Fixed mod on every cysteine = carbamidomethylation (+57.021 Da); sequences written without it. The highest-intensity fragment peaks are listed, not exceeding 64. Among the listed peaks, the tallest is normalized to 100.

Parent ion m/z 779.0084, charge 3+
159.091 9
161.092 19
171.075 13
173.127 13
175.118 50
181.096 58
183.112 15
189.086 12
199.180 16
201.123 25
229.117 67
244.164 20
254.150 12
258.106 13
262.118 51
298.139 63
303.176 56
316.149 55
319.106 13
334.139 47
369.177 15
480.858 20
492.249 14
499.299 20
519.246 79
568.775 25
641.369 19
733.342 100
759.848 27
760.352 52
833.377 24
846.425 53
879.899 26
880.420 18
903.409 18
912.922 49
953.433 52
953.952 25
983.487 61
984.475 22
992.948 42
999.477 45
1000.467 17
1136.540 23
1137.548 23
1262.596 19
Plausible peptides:
* STYCGTFGAEFMHIVDSEQR	0.90
Modifications: only the fixed ones
Formula: C100H147N27O34S2
Theoretical neutral mass: 2334.0045 Da
Backbone bonds with an ion: 9 of 19
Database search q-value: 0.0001
Identified fragments:
159.091 9 none
161.092 19 a2
171.075 13 b2-H2O
173.127 13 none
175.118 50 y1
181.096 58 none
183.112 15 none
189.086 12 b2
199.180 16 none
201.123 25 none
229.117 67 none
244.164 20 none
254.150 12 none
258.106 13 int(GAE)
262.118 51 none
298.139 63 none
303.176 56 y2
316.149 55 none
319.106 13 int(CGT)
334.139 47 b3-H2O
369.177 15 none
480.858 20 none
492.249 14 y8(2+)
499.299 20 none
519.246 79 y4
568.775 25 none
641.369 19 none
733.342 100 y6
759.848 27 y13(2+)
760.352 52 none
833.377 24 y14(2+)
846.425 53 y7
879.899 26 none
880.420 18 none
903.409 18 y16-H2O(2+)
912.922 49 none
953.433 52 none
953.952 25 none
983.487 61 y8
984.475 22 none
992.948 42 none
999.477 45 none
1000.467 17 none
1136.540 23 none
1137.548 23 none
1262.596 19 none
Probably mixed in: LDSLFNFVDFHQDDAAPAGVR, 3+, precursor 778.71. Ions: b2 229.12, b3 316.15, y5 499.30, y7 641.37, y10 999.48, y11 1136.54

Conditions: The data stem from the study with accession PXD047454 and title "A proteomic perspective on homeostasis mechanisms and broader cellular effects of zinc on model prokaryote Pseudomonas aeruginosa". The sample derives from Pseudomonas aeruginosa PAO1. The sample: material: cells; medium: M9 minimal medium; time: 16 h (mid-log phase). The protease used was trypsin. The measurements were made on Q Exactive.